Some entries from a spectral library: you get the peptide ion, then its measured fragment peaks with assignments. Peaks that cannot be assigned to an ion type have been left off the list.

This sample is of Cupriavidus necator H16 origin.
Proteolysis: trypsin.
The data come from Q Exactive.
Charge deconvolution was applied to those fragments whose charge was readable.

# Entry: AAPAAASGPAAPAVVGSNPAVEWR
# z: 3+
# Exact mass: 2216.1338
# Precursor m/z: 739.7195
115.088,0.12 (a2)
141.103,0.39 (int. AP-CO)
169.098,0.95 (int. AP)
175.120,0.38 (y1)
226.120,0.12 (int. GPA)
240.136,0.53 (b3)
268.167,0.32 (int. PAV)
311.173,0.37 (b4)
361.200,0.47 (y2)
382.210,0.21 (b5)
455.228,0.16 (int. PAAASG)
490.244,0.15 (y3)
589.311,0.13 (y4)
660.348,0.13 (y5)
694.355,0.53 (b9)
757.402,1.00 (y6)
765.391,0.09 (b10)
836.429,0.19 (b11)
871.444,0.15 (y7)
958.477,0.18 (y8)
1015.499,0.79 (y9)
1114.567,0.46 (y10)
1381.727,0.20 (y13)
END
Estimated confidence: 0.98

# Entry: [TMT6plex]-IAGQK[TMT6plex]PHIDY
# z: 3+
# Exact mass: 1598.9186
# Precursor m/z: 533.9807
101.072,0.03 (Imm-Q)
110.072,0.21 (Imm-H)
136.077,0.09 (Imm-Y)
182.083,0.03 (y1)
207.126,0.19 (int. PH-CO)
230.172,0.50 (cleaved tag)
235.120,0.13 (int. PH)
315.262,0.05 (a1)
343.256,0.08 (b1)
414.294,0.05 (b2)
471.316,0.06 (b3)
599.374,0.07 (b4)
928.640,0.32 (a5)
939.610,0.04 (b5-NH3)
956.634,1.00 (b5)
1053.687,0.05 (b6)
1162.752,0.32 (a7)
1190.747,0.27 (b7)
1418.861,0.08 (b9)
1599.931,0.03 (prec)
END
Estimated confidence: 0.99